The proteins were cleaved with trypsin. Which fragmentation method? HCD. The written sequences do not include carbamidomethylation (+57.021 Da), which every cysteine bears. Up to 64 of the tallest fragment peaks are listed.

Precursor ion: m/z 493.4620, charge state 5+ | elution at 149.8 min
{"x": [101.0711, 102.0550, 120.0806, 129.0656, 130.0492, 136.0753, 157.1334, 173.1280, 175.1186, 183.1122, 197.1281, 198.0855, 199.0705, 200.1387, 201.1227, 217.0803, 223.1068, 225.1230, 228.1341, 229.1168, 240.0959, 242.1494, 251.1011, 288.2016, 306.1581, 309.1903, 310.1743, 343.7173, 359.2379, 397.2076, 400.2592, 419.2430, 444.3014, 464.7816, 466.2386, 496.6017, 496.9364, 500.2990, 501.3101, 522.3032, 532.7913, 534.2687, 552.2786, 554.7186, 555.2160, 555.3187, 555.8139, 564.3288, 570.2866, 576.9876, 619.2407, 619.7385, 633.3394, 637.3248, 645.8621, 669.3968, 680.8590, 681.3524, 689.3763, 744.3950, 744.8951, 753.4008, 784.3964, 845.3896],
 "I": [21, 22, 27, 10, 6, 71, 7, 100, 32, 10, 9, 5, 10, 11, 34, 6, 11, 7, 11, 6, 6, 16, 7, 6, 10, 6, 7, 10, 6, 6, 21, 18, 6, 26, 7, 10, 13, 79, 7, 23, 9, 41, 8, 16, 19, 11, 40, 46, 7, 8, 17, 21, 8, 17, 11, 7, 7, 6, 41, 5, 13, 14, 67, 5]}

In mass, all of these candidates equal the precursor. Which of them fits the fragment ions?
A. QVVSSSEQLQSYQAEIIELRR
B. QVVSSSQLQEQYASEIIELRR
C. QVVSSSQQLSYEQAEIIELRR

QVVSSSEQLQSYQAEIIELRR, labeled A.

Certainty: 0.99
Identified fragments:
mz,ion
101.0711,a1
102.0550,immonium E
136.0753,immonium Y
175.1186,y1
199.0705,int. SE-H2O
200.1387,a2
217.0803,int. SE
223.1068,int. SY-CO
228.1341,b2
242.1494,int. QL
251.1011,int. SY
309.1903,b3-H2O
310.1743,b3-NH3
343.7173,y5 2+
397.2076,b4-NH3
400.2592,y6 2+
444.3014,y3
464.7816,y7 2+
500.2990,y8 2+
555.3187,y9-H2O 2+
555.8139,y9-NH3 2+
564.3288,y9 2+
570.2866,b6-H2O
645.8621,y10 2+
669.3968,y5-NH3
680.8590,y11-NH3 2+
689.3763,y11 2+
744.3950,y12-H2O 2+
744.8951,y12-NH3 2+
753.4008,y12 2+
845.3896,b8